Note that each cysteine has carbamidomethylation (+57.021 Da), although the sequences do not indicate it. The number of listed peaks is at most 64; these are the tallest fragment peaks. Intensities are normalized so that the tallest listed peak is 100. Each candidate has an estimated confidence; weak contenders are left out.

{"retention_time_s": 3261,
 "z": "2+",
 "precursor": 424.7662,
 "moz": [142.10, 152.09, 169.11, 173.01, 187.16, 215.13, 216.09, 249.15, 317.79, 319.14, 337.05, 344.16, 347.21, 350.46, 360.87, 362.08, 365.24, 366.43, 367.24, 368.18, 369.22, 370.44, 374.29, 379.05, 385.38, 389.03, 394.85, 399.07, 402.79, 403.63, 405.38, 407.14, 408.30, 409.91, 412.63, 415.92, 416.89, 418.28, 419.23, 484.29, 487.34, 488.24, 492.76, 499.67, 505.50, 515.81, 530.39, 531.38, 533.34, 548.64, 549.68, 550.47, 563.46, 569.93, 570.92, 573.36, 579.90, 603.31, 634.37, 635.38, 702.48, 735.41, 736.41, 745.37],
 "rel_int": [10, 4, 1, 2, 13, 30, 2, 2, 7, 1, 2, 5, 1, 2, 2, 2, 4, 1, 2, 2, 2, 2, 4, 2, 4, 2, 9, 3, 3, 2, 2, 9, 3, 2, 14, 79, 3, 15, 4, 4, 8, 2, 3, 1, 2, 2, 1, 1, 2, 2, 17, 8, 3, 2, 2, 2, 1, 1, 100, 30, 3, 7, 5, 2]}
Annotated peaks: 374.29: y3, 487.34: y4, 634.37: y5, 317.79: y5++, 735.41: y6, 215.13: b2, 702.48: b6, 344.16: b3-H2O, 187.16: a2, 415.92: precursor-H2O++, 488.24: y4 isotope, 635.38: y5 isotope
Rank 1: LTFIQVK [0.99]
Molecular formula: C41H69N9O10 | Mass error: +1.3 ppm | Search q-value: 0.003 | From protein: Beta-galactosidase (GLB1, P16278) | Residues: 404-410 | Measured neutral mass: 847.518 Da

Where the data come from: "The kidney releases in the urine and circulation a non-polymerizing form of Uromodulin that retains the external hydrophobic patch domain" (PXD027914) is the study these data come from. Organism(s): Homo sapiens. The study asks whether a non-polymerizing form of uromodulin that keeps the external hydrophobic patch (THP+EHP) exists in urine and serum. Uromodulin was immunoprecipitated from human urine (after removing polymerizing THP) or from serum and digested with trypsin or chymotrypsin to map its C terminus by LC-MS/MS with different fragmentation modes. Sample details: method: Orbitrap Fusion Lumos, trypsin digest, CID. The protein sample was treated with trypsin for digestion. Fragmentation was carried out by CID. Expect fragment mass errors of up to 0.5 m/z.